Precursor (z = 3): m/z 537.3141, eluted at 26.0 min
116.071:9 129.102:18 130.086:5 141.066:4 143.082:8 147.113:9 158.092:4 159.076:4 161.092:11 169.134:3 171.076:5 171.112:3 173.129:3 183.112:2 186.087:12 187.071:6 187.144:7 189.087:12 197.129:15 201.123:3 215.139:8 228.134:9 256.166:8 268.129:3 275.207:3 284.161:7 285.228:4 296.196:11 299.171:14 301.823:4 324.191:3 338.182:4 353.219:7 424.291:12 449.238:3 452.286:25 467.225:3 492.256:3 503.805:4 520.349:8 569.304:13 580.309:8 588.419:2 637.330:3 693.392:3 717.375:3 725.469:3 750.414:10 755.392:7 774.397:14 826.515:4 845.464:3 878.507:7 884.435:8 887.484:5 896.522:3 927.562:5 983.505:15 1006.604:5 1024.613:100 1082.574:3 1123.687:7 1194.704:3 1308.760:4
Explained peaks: {"129.102": "y1-H2O", "130.086": "y1-NH3", "147.113": "y1", "161.092": "a2", "171.076": "b2-H2O", "189.087": "b2", "275.207": "y2", "284.161": "b3-H2O", "299.171": "int LNA", "338.182": "int HSL", "503.805": "y9-H2O++", "637.330": "int PTTHSL", "725.469": "y6", "826.515": "y7", "927.562": "y8", "1006.604": "y9-H2O", "1024.613": "y9", "1123.687": "y10", "1308.760": "y12"}
Candidates: {"STLNAVPTTHSLLKK": 0.99}
Molecular formula: C71H124N20O22 | Calculated mass: 1608.9199 Da | Error: +0.4 ppm | Cleavages seen: 9 of 14 | Protein match: Protein transport protein SEC24 (SMACR_03493, A0A8S8ZGI0) | Residues: 221-235 | Organism: Sordaria macrospora
Probably co-isolated: ELANTVVESETYKK (3+), giving y6 755.392, y7 884.435, y8 983.505, y9 1082.574

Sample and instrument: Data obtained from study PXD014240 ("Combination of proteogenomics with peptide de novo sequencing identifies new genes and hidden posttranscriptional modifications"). The sample was taken from Sordaria macrospora. Conditions of this sample: strain: R19027 (wild type); genotype: wild type; genome: PRJNA391581; material: mycelium; time: 7 days; medium: BMM liquid medium; method: trypsin digestion, pH 8. The proteins were cleaved with trypsin.